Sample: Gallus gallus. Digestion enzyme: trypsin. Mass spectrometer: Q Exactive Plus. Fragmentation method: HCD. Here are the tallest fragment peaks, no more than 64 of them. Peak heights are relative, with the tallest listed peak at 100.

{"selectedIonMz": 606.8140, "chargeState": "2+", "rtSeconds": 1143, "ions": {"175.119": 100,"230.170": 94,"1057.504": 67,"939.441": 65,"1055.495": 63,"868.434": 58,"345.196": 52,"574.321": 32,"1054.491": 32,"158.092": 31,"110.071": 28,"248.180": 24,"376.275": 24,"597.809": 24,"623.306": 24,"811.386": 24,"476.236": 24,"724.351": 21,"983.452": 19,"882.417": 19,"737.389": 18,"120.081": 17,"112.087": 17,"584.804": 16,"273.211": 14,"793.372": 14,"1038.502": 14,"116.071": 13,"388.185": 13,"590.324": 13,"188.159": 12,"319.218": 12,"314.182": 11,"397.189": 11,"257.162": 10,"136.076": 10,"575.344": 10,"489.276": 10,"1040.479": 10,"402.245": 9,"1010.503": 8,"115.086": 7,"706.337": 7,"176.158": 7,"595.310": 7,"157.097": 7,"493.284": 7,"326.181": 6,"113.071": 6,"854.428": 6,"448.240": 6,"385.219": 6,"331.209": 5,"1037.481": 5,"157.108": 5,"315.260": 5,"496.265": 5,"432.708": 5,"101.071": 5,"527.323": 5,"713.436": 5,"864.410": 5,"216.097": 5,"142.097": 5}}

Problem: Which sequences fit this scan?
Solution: [TMT6plex]-DMFTSAGVR
Reliability: secure, 99%
Next best: none close

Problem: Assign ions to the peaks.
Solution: 112.087 [imm R-NH3] | 120.081 [imm F] | 157.097 [internal-GV] | 157.108 [y1-H2O] | 158.092 [y1-NH3] | 175.119 [y1] | 216.097 [internal-SAG] | 230.170 [intact tag] | 257.162 [y2-NH3] | 314.182 [y3-NH3] | 331.209 [y3] | 345.196 [b1] | 385.219 [y4-NH3] | 402.245 [y4] | 448.240 [a2] | 476.236 [b2] | 489.276 [y5] | 590.324 [y6] | 595.310 [a3] | 597.809 [parent-H2O 2+] | 623.306 [b3] | 706.337 [b4-H2O] | 724.351 [b4] | 737.389 [y7] | 793.372 [b5-H2O] | 811.386 [b5] | 854.428 [a6] | 864.410 [b6-H2O] | 868.434 [y8] | 882.417 [b6] | 939.441 [b7] | 1038.502 [b8]

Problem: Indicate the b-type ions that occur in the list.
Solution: b1, b2, b3, b4, b5, b6, b7 and b8.

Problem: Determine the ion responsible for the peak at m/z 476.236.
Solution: The annotation at m/z 476.236 is b2, which stands for the first 2 residues (DM), charge 1+.

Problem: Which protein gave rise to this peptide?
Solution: tRNA nucleotidyl transferase 1 (TRNT1, A0A1D5P668), residues 89 to 97.